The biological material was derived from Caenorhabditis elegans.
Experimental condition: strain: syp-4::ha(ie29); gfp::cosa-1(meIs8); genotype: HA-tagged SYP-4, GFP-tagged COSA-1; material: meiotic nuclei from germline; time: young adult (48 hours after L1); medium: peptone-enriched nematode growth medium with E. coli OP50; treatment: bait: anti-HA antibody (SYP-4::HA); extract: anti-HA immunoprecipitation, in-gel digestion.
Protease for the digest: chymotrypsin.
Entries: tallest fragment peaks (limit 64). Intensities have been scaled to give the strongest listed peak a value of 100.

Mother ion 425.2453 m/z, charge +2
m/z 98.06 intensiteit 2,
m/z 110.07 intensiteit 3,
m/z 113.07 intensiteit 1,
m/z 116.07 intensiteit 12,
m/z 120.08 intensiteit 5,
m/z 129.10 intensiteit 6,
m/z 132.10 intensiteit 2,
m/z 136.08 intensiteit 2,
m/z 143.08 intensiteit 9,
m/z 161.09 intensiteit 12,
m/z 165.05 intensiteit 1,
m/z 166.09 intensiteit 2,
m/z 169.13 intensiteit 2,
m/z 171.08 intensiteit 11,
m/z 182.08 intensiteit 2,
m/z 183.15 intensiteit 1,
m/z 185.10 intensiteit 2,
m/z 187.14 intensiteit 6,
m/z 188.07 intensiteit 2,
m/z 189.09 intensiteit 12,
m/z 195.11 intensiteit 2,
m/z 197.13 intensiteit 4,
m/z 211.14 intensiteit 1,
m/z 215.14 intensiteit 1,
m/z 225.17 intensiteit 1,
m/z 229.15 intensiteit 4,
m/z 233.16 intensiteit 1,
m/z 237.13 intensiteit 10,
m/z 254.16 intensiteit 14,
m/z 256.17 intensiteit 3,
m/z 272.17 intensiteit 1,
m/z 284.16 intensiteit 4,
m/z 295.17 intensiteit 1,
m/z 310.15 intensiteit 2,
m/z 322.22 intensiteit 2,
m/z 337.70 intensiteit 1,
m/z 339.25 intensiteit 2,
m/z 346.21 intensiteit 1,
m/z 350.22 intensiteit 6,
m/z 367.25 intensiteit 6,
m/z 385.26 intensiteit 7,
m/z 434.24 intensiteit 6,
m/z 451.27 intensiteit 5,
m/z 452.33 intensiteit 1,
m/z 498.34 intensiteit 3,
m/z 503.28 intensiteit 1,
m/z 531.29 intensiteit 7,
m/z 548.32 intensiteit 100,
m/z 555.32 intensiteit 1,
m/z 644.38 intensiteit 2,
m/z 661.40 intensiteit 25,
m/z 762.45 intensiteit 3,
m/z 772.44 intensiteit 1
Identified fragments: 182.08 is y1, 295.17 is y2, 451.27 is y3, 548.32 is y4, 661.40 is y5, 762.45 is y6, 189.09 is b2, 555.32 is b5, 434.24 is y3-NH3, 531.29 is y4-NH3, 644.38 is y5-NH3, 171.08 is b2-H2O, 284.16 is b3-H2O, 161.09 is a2, 183.15 is int LP-CO, 187.14 is int TL-CO, 197.13 is int TL-H2O, 211.14 is int LP, 215.14 is int TL, 254.16 is int PR, 367.25 is int LPR, 136.08 is Imm-Y
Likeliest peptide: STLPRLY
Reliability: near certain, 99%
Formula: C39H64N10O11
Share of listed intensity explained: 69%
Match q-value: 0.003
Organism: Caenorhabditis elegans
Measured neutral mass: 848.476 Da
Termini: one end was not made by the enzyme
Order not fixed by the main ion series: none